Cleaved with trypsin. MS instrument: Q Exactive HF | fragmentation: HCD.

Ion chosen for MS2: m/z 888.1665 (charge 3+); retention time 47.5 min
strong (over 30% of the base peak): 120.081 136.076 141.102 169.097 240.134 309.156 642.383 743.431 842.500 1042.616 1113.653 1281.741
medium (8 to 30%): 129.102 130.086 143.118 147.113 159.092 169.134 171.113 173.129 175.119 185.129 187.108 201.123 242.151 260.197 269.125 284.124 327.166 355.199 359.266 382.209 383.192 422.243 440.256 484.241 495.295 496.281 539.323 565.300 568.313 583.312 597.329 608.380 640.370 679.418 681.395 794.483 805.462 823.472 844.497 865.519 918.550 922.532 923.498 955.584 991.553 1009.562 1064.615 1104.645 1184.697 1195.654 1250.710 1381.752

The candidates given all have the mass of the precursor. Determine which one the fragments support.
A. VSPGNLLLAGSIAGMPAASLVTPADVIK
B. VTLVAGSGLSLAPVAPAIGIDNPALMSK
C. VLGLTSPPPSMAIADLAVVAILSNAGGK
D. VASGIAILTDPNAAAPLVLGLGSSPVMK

Answer: A
Matched b and y ions by option: 22 for A, 2 for B, 1 for C and 2 for D.

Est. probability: 99%
Fragment matches: 642.383 -> y6 | 842.500 -> y8 | 743.431 -> y7 | 169.097 -> b2-H2O | 1281.741 -> y13 | 240.134 -> int PAA | 1042.616 -> y10 | 1113.653 -> y11 | 129.102 -> y1-H2O | 955.584 -> y9 | 383.192 -> int PADV | 147.113 -> y1 | 1250.710 -> b14 | 327.166 -> int PAAS | 201.123 -> int SI | 284.124 -> int PAD | 991.553 -> y21^2 | 1381.752 -> b15 | 1184.697 -> y12 | 496.281 -> int PADVI | 794.483 -> b8 | 382.209 -> int PGNL | 495.295 -> int PGNLL | 865.519 -> b9 | 173.129 -> int SI-CO | 1009.562 -> b11 | 608.380 -> int PGNLLL | 681.395 -> b7 | 260.197 -> y2 | 130.086 -> y1-NH3 | 187.108 -> b2 | 269.125 -> int PGN | 539.323 -> int PAASLV | 242.151 -> int LAG | 185.129 -> int LA | 568.313 -> b6 | 359.266 -> y3 | 1104.645 -> y23^2 | 922.532 -> b10